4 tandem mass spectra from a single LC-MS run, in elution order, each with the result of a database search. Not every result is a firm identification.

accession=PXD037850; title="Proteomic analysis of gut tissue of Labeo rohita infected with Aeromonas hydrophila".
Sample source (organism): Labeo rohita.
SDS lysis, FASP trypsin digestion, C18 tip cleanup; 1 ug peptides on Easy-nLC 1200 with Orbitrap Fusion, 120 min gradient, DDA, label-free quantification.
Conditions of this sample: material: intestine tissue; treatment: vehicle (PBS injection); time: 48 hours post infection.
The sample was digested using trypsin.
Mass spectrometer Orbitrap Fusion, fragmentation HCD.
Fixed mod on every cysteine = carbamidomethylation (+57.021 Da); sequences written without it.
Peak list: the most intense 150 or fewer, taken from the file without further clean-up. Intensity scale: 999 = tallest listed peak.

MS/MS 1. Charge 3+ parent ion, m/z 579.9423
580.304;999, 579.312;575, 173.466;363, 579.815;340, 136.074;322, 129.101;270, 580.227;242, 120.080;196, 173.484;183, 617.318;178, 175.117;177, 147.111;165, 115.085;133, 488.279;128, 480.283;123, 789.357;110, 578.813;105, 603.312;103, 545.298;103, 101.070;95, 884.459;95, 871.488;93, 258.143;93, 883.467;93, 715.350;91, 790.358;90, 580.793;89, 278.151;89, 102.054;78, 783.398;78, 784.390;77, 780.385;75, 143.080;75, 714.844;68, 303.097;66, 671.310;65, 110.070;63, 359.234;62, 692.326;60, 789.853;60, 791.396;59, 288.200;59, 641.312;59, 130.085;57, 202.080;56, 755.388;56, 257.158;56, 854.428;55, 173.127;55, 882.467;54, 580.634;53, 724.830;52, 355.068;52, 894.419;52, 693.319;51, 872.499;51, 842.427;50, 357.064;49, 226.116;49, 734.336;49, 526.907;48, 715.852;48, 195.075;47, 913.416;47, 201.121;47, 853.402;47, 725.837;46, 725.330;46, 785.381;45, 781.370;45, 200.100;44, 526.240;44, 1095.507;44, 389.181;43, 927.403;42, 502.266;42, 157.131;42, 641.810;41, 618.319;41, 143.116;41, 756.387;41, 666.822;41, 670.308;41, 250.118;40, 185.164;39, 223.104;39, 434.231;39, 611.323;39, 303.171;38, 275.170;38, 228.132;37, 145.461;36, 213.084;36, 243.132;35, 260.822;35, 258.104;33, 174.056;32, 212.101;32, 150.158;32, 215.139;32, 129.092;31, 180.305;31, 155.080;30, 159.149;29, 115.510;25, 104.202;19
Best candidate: AAQEDKAENYEEALR isolated at M+1
Confidence: 99%
Peak assignments: 136.074: imm. Y | 617.318: y5 | 175.117: y1 | 115.085: a2 | 488.279: y4 | 789.357: y13-17(2+) | 101.070: imm. Q | 790.358: y13-17(2+) iso2 | 102.054: imm. E | 780.385: y6 | 143.080: b2 | 359.234: y3 | 789.853: y13-17(2+) iso1 | 288.200: y2 | 724.830: y12-18(2+) | 894.419: y7 | 725.837: y12-18(2+) iso2 | 725.330: y12-18(2+) iso1 | 618.319: y5 iso1

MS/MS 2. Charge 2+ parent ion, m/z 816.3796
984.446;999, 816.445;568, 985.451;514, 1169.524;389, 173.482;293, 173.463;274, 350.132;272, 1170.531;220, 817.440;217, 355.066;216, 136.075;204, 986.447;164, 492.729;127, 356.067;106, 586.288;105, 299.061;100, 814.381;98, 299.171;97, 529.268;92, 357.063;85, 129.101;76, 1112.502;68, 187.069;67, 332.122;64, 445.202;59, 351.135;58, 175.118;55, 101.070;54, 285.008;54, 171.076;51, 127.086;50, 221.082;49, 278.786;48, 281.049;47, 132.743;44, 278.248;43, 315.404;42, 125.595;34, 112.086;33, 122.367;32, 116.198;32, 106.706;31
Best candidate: EGYIGQP(ox)GPMGPP(ox)GSR
Confidence: 70%
Other candidates: none of these, probability 30%
Peak assignments: 984.446: y10 | 985.451: y10 iso1 | 1169.524: y12 | 350.132: b3 | 1170.531: y12 iso1 | 136.075: imm. Y | 986.447: y10 iso2 | 492.729: y10(2+) | 586.288: y6 | 814.381: y8 | 299.171: int(IGQ) | 529.268: y5 | 1112.502: y11 | 187.069: b2 | 332.122: b3-18 | 445.202: b4-18 | 351.135: b3 iso1 | 175.118: y1 | 101.070: imm. Q | 171.076: int(P(ox)G) | 112.086: imm. R-17

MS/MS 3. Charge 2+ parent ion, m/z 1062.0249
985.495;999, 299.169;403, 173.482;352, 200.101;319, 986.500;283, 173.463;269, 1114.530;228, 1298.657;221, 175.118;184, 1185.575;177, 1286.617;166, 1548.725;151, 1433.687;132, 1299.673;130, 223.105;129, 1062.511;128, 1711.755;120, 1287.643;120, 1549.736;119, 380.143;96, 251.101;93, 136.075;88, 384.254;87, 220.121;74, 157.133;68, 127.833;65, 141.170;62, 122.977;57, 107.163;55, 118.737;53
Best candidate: AQVLYDFTAEPGNNELSVR
Confidence: 99%
Peak assignments: 985.495: y9 | 299.169: b3 | 200.101: b2 | 986.500: y9 iso1 | 1114.530: y10 | 175.118: y1 | 1185.575: y11 | 1286.617: y12 | 1548.725: y14 | 1433.687: y13 | 1549.736: y14 iso1 | 136.075: imm. Y

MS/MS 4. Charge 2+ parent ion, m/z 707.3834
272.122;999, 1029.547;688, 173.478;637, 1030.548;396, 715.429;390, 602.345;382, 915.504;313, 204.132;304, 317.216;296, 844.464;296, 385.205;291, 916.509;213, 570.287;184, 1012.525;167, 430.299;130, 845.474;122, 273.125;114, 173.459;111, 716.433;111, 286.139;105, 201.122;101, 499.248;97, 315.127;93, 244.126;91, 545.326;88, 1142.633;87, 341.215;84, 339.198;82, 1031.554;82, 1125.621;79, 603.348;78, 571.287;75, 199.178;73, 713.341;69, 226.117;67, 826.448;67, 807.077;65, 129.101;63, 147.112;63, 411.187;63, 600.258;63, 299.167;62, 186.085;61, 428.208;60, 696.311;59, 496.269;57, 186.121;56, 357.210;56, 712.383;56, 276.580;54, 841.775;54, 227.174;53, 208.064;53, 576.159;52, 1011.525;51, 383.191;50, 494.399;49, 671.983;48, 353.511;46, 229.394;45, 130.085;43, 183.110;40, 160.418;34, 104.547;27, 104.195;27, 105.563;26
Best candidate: (carb)-DLLNAELGDILGK
Confidence: 90%
Peak assignments: 272.122: b2 | 1029.547: y10 | 1030.548: y10 iso1 | 715.429: y7 | 602.345: y6 | 915.504: y9 | 204.132: y2 | 317.216: y3 | 844.464: y8 | 385.205: b3 | 916.509: y9 iso1 | 570.287: b5 | 1012.525: y10-17 | 430.299: y4 | 845.474: y8 iso1 | 273.125: b2 iso1 | 716.433: y7 iso1 | 286.139: int(LGD) | 499.248: b4 | 315.127: int(NAE) | 244.126: a2 | 545.326: y5 | 1142.633: y11 | 341.215: int(LLN) | 1031.554: y10 iso2 | 603.348: y6 iso1 | 571.287: b5 iso1 | 199.178: int(LL-28) | 129.101: y1-18 | 147.112: y1 | 299.167: int(LNA) | 186.085: int(NA) | 428.208: int(LNAE) | 186.121: y2-18 | 357.210: a3 | 227.174: int(LL) | 130.085: y1-17